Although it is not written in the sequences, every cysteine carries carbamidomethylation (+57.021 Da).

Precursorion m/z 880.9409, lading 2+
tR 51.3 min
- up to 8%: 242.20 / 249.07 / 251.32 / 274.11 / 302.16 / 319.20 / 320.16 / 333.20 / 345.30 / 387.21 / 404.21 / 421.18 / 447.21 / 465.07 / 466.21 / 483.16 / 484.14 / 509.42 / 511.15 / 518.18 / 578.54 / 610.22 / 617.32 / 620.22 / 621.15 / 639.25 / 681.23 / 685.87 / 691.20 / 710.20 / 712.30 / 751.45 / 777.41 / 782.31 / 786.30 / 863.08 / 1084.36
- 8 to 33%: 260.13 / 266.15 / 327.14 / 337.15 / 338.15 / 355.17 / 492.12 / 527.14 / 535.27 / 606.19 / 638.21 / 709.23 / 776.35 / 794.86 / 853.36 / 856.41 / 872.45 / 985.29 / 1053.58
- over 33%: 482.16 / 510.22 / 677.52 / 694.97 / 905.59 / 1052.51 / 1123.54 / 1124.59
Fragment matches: y2 (274.11), y3 (421.18), y4 (535.27), y5 (606.19), y6 (677.52), y7 (776.35), y8 (905.59), y9 (1052.51), y9++ (527.14), y10 (1123.54), y12++ (694.97), y13++ (751.45), y14++ (794.86), b3 (260.13), b5 (510.22), b6 (638.21), b7 (709.23), b8 (856.41), b9 (985.29), b10 (1084.36), y3-NH3 (404.21), b3-H2O (242.20), b4-H2O (355.17), b5-H2O (492.12), b6-H2O (620.22), b7-H2O (691.20), a5 (482.16), a6 (610.22), a7 (681.23), b5 13C (511.15), b6 13C (639.25), b7 13C (710.20), y7 13C (777.41), y9 13C (1053.58), y10 13C (1124.59)
Candidate: GDSIHQAFEVAANFVR [0.99]
Theoretical neutral mass: 1759.8642 Da; Error: +1.7 ppm; Explained intensity: 76%; Bonds covered: 13 of 15; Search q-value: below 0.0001; Protein: Hydroxymethylpyrimidine/phosphomethylpyrimidine kinase (thiD, O31620); Species: Bacillus subtilis

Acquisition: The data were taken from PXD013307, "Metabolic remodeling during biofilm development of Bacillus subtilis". Sample from Bacillus subtilis subsp. subtilis NCIB 3610 = ATCC 6051 = DSM 10. Experimental condition: strain: NCIB 3610; material: pellicle biofilm cells; time: 28 h. Protease: trypsin. Fragmentation | HCD. Fragments were measured at unit resolution, so match them within 0.5 m/z.